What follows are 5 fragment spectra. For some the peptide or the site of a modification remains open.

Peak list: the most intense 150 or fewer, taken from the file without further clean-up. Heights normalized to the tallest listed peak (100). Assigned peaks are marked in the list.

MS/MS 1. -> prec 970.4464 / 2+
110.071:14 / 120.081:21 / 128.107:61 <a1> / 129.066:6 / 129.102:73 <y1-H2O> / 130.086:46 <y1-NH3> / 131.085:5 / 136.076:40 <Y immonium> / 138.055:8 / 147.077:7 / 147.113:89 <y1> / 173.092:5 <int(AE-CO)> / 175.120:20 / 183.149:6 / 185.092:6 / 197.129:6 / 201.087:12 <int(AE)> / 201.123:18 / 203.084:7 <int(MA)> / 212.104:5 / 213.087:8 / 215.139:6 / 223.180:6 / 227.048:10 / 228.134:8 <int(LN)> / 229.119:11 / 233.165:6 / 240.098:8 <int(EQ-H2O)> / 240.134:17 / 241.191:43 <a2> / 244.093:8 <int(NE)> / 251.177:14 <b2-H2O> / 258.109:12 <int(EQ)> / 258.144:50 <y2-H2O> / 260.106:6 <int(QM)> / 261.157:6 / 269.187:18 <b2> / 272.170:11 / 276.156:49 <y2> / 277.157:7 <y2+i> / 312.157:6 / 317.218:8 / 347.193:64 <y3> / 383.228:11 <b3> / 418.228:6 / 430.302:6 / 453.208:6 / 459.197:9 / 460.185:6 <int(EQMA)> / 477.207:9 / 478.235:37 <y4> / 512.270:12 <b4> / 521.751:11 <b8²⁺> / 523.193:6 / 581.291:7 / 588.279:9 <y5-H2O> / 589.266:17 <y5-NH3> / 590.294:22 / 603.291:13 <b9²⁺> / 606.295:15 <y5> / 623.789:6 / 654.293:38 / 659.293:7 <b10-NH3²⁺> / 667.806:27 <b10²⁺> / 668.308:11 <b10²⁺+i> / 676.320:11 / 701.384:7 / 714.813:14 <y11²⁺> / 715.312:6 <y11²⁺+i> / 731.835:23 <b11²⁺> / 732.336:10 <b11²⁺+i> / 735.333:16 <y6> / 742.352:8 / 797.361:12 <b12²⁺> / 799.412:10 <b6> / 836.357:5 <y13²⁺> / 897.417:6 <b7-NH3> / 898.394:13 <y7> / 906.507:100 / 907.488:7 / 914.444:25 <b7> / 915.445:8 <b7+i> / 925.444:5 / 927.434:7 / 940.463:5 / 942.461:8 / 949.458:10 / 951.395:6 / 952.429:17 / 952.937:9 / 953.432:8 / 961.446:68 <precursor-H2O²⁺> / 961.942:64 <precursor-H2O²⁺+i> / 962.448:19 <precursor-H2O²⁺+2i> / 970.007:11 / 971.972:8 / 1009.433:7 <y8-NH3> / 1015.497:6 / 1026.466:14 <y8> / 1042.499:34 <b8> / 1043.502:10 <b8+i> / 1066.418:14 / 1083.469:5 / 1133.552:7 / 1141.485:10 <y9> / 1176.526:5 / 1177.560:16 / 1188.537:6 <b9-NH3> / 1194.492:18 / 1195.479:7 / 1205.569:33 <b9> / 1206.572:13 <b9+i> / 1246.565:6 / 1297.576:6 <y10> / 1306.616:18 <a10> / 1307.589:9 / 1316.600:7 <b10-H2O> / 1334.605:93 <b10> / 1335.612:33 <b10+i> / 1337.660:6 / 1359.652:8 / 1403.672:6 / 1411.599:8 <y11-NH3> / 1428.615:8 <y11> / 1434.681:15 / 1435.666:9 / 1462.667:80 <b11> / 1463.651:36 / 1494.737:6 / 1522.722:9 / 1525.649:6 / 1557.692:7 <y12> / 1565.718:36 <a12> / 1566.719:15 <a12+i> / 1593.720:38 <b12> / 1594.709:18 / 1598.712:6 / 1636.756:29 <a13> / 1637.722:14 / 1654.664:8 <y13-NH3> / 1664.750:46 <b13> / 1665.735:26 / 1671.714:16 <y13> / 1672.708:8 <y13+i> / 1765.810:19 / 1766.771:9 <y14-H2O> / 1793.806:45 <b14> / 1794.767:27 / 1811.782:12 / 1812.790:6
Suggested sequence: [Acetyl]-ILNEMRDQYEQMAEK
Est. probability: 85%
Runners-up: n/a
Theoretical neutral mass: 1938.8815 Da; Error: -1.7 ppm; Matched intensity: 66%; Bonds covered: 13 of 14

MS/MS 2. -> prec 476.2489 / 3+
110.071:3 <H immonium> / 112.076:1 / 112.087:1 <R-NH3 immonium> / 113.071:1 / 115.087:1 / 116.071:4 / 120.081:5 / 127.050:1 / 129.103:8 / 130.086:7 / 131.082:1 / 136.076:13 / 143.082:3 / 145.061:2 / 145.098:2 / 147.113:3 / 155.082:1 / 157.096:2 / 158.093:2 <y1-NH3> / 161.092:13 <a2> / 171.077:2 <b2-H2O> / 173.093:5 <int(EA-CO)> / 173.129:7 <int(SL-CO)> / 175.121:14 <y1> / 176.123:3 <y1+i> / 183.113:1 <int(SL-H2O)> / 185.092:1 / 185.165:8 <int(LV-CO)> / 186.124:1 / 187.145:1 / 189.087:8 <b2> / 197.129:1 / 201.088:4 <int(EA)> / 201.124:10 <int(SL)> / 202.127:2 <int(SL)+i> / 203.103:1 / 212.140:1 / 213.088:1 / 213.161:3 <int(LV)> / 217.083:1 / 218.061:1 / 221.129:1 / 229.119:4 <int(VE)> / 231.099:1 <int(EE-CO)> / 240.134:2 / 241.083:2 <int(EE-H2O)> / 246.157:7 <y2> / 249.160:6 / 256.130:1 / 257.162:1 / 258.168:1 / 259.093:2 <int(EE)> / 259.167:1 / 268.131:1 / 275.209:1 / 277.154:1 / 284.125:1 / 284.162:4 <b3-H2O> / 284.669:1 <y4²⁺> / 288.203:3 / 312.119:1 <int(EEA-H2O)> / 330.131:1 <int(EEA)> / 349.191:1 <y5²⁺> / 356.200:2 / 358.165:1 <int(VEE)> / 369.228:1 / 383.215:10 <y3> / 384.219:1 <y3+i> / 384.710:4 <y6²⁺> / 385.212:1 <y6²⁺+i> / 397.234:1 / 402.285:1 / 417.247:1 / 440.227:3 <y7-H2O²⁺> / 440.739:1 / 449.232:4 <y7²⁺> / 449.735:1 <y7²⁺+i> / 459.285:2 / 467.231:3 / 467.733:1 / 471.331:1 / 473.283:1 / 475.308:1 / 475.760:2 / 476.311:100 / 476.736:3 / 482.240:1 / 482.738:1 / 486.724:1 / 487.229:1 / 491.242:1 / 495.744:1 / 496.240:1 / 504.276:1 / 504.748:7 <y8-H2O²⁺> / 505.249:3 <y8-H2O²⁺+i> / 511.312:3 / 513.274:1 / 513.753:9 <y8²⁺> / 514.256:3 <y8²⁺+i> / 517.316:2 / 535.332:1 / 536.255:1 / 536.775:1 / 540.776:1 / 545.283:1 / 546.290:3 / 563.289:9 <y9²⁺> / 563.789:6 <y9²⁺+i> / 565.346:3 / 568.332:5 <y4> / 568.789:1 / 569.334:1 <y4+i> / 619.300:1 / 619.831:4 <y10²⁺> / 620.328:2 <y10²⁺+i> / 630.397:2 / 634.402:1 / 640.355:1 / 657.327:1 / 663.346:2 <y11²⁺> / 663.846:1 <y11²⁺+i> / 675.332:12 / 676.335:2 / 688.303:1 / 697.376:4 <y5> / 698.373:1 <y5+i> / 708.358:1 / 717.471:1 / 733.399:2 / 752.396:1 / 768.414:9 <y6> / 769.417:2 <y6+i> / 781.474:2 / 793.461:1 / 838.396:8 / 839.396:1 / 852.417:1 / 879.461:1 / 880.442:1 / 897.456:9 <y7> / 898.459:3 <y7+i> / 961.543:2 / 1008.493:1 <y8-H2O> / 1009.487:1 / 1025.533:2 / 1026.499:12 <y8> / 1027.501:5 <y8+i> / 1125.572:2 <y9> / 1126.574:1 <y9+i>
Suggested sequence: TSLVEEAEK[Carbamidomethyl]HAR
Est. probability: 90%
Runners-up: n/a
Theoretical neutral mass: 1425.7212 Da; Error: +2.6 ppm; Matched intensity: 46%; Bonds covered: 11 of 11

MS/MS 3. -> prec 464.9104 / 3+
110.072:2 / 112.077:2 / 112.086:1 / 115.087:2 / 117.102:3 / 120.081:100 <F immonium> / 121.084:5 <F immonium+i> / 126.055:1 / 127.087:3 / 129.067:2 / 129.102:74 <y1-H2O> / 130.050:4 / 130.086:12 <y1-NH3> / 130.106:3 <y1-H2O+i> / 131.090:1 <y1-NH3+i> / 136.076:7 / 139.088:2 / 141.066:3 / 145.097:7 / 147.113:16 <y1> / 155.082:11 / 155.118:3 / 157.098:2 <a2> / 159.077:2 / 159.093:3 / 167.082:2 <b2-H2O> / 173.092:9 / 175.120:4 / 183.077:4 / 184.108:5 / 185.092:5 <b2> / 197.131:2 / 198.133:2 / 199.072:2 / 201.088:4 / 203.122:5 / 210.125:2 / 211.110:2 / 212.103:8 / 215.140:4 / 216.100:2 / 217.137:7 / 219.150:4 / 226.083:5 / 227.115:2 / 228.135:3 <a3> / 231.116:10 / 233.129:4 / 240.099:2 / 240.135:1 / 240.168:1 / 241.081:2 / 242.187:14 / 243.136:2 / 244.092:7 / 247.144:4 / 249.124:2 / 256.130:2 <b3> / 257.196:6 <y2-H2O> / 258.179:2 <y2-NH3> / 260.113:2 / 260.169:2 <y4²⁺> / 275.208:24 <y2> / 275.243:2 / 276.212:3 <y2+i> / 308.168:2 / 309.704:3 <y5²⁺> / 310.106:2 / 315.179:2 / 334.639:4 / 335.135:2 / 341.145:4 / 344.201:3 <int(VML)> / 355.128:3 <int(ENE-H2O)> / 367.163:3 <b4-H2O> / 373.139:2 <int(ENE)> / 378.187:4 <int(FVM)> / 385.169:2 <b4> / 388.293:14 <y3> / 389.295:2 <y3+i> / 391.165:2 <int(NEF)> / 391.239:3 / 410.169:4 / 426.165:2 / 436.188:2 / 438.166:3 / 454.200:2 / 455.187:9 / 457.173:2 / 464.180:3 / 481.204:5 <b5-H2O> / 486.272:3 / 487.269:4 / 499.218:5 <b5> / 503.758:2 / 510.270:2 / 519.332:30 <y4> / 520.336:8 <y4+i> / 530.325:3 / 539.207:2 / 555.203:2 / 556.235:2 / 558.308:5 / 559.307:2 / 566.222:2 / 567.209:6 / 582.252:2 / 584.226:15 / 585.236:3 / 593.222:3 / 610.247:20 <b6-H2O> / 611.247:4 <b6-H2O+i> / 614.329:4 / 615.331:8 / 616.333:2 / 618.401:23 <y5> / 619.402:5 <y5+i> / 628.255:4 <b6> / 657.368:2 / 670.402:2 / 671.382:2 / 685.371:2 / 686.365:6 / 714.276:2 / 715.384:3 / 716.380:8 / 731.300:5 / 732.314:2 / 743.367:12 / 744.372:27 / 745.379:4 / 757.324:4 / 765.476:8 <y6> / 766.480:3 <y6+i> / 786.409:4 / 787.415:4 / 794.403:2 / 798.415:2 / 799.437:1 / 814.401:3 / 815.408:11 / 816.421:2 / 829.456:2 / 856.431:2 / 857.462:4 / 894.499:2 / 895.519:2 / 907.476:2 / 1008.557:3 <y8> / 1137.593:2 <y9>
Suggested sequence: T[Dehydrated]TAENEFVMLKK
Est. probability: 45%
Runners-up: TT[Dehydrated]AENEFVMLKK (45%)

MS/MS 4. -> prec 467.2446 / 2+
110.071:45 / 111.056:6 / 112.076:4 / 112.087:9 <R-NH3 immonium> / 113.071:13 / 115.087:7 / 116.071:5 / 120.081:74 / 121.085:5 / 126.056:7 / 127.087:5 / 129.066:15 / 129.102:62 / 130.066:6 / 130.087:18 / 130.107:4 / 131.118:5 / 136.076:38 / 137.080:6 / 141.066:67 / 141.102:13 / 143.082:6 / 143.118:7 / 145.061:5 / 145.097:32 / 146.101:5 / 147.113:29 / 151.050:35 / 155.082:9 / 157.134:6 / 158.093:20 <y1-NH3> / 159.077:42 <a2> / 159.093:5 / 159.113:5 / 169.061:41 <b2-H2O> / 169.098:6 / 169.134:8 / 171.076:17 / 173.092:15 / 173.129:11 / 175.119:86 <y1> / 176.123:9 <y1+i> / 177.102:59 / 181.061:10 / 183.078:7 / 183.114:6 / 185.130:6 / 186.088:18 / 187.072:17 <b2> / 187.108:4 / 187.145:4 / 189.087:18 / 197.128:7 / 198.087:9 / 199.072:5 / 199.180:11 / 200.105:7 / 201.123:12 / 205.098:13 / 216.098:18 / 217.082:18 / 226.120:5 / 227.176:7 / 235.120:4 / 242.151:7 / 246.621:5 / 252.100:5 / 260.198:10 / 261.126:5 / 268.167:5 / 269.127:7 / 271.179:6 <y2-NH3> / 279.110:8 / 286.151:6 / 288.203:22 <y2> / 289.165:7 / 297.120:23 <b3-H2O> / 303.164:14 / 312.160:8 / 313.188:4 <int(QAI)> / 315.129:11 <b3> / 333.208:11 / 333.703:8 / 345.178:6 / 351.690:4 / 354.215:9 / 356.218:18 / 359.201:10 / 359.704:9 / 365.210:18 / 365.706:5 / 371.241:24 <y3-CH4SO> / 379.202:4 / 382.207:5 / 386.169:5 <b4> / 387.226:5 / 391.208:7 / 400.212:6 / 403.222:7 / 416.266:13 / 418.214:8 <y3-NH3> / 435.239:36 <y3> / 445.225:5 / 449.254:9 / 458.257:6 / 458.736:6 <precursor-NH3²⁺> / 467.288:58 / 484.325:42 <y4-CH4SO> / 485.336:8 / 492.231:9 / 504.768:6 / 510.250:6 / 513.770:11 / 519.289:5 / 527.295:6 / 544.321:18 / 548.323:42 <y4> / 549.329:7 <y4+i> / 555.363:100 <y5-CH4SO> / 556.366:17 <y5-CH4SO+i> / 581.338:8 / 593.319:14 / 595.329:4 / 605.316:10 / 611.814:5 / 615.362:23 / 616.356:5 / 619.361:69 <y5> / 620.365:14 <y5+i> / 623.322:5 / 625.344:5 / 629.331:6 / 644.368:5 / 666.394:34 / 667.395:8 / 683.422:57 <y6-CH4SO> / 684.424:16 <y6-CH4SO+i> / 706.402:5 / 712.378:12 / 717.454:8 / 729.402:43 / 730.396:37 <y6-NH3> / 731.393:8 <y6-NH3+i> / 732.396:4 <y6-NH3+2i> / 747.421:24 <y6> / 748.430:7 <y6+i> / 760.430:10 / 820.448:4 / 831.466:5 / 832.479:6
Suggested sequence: [Acetyl]-GSQAIM[Oxidation]LR
Est. probability: 90%
Runners-up: n/a
Theoretical neutral mass: 932.4750 Da; Error: -0.3 ppm; Matched intensity: 36%; Bonds covered: 6 of 7

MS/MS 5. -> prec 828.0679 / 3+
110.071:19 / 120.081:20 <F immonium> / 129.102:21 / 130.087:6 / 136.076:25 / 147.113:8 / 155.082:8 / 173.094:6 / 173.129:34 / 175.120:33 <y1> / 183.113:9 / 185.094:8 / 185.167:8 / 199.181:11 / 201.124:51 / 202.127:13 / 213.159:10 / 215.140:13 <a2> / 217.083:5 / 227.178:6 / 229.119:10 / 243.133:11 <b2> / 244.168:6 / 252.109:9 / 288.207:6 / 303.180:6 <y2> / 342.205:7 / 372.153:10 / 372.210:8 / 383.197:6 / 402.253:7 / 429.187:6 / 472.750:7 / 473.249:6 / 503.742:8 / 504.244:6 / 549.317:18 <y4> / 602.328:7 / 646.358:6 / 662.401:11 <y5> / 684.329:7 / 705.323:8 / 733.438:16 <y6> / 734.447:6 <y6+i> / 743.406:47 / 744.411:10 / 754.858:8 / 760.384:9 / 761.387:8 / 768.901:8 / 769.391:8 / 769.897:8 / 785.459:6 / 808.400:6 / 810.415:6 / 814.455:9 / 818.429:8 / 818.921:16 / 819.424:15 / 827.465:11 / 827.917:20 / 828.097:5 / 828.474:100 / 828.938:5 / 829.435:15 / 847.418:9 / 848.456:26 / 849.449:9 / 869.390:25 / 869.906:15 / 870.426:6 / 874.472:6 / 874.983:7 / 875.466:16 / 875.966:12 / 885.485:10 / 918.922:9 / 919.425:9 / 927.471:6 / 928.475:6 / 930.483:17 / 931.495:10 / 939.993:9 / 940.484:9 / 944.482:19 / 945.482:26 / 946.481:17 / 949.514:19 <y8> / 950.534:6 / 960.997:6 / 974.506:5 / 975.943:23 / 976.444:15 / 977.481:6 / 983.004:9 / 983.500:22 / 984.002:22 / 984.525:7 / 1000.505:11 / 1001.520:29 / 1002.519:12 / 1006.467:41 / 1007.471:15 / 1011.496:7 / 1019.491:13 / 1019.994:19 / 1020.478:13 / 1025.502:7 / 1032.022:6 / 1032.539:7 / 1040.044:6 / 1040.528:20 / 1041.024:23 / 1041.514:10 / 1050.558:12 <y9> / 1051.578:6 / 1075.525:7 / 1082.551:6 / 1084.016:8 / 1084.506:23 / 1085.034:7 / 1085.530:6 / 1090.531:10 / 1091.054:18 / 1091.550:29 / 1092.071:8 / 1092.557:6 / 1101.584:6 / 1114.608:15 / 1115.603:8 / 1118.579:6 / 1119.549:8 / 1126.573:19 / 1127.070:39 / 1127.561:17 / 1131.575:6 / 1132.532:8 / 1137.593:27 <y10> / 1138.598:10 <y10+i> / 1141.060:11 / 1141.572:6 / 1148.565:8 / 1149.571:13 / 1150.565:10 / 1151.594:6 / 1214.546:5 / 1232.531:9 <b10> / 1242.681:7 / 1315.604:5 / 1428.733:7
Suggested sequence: ELMGPW[Dioxidation]NKDEISTTDAIFVQR
Est. probability: 45%
Runners-up: ELM[Dioxidation]GPWNKDEISTTDAIFVQR (25%)

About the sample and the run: The sample originates from Homo sapiens. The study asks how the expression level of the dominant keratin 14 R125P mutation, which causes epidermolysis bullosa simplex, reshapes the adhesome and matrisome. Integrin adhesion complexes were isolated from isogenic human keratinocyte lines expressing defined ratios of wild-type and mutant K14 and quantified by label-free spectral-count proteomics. The sample was digested using trypsin. Measurements were performed with Q Exactive HF as the instrument.